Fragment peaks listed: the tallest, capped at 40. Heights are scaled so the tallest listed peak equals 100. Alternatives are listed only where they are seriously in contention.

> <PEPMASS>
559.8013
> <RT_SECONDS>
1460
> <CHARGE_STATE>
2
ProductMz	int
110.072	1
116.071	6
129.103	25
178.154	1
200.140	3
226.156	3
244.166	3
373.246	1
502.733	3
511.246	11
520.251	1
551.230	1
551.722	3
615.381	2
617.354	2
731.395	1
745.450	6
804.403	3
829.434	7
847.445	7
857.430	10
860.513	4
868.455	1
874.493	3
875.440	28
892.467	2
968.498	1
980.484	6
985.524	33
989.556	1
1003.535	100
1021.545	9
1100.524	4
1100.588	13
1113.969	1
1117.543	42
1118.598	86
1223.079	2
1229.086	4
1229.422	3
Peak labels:
m/z 116.07: y1
m/z 244.17: y2
m/z 860.51: y7
m/z 989.56: y8
m/z 804.40: b6
m/z 875.44: b7
m/z 1003.54: b8
m/z 226.16: y2-H2O
m/z 857.43: b7-H2O
m/z 985.52: b8-H2O
m/z 847.45: a7
m/z 1118.60: prec
m/z 200.14: internal-AK
Putative peptide: EEKRNFAKP
Match confidence: 0.99
Alternative assignments: n/a
Matched intensity: 64%
Bond coverage: 5 of 8
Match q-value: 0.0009
Protein's organism: Homo sapiens
Residues the ladder does not order: K3-F6

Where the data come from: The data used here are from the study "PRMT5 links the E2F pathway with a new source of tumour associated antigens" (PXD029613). The sample was prepared from Homo sapiens. Immunopeptidomics of HLA class I peptides from HCT116 colon cancer cells treated with the PRMT5 inhibitor T1-44 or DMSO vehicle. The aim is to find retained-intron-derived peptides presented on MHC class I after PRMT5 inhibition. HLA class I complexes immunoprecipitated with W6/32 antibody, eluted with acetic acid, peptides separated on ProSwift RP-1S into two pooled fractions (even/odd), label-free, Orbitrap Fusion Lumos. Sample details: strain: HCT116; material: colon cancer cells. These are peptides measured without any protease digest. Acquisition instrument: Orbitrap Fusion Lumos.